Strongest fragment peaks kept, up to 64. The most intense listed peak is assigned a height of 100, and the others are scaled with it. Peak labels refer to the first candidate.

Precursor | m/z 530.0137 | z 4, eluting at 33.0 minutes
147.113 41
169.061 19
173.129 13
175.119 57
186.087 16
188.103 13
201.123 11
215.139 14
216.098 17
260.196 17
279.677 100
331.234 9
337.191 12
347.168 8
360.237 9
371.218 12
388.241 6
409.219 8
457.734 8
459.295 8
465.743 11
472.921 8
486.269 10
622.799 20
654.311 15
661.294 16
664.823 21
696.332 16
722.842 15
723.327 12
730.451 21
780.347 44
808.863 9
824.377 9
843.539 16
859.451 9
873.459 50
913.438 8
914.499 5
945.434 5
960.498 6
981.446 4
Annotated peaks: 175.119 [y1 +R]; 388.241 [y3 +GR]; 279.677 [y5++ +GL]; 337.191 [y6++ +D]; 873.459 [y8 +AE]; 465.743 [y9++ +G]; 661.294 [y12++ +MME]; 654.311 [y18+++]; 622.799 [b11++]; 722.842 [b13++ +AE]; 780.347 [b14++ +D]; 808.863 [b15++ +G]; 371.218 [y3-NH3]; 913.438 [y9-NH3]
Likeliest peptide: RTGRPEVMMEGAEDGLGRR (99%)
PTMs: none; Monoisotopic mass: 2116.0266 Da; Share of listed intensity explained: 51%; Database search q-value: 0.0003; Protein match: Bromodomain adjacent to zinc finger domain protein 2A (Baz2a, Q91YE5); Neutral mass: 2116.026 Da; Residues the ladder does not order: T2-V7, M8-E10, A12-E13, G17-R18

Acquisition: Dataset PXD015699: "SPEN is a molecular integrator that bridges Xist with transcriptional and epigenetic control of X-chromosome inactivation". Material from Mus musculus was analysed. Recorded for this sample: material: nuclear extract; extract: GFP-trap immunoprecipitate. Enzyme used for proteolysis: trypsin. Acquisition: HCD on Q Exactive HF-X.